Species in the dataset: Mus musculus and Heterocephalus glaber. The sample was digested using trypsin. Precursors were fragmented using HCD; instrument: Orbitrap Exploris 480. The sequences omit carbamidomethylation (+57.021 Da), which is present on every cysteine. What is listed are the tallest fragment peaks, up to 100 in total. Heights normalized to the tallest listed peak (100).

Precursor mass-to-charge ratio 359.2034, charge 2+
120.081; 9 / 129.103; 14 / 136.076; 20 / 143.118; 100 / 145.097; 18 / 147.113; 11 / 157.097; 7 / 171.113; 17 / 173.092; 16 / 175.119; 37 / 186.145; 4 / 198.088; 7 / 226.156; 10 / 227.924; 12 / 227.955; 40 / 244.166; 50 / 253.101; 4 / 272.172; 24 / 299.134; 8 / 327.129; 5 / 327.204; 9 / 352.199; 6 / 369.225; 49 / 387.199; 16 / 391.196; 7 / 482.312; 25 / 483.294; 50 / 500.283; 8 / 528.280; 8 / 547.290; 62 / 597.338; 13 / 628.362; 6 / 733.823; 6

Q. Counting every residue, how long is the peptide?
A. 7 residues long.

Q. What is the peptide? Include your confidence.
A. GLGVM(+15.99)PK
Conf.: 0.95

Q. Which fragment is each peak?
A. 147.113 y1, 244.166 y2, 391.196 y3, 547.290 y5, 171.113 b2, 327.204 b4, 129.103 y1-H2O, 226.156 y2-H2O, 483.294 y5-CH4SO, 143.118 a2

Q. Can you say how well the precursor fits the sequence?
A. The calculated m/z equals 359.2018; accordingly, the error equals +4.4 ppm.

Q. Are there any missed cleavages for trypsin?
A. Zero.

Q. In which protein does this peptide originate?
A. Coronin-2B (Coro2b, Q8BH44, Mus musculus), residues 321 to 327 (not unique: other genes encoding it, 4).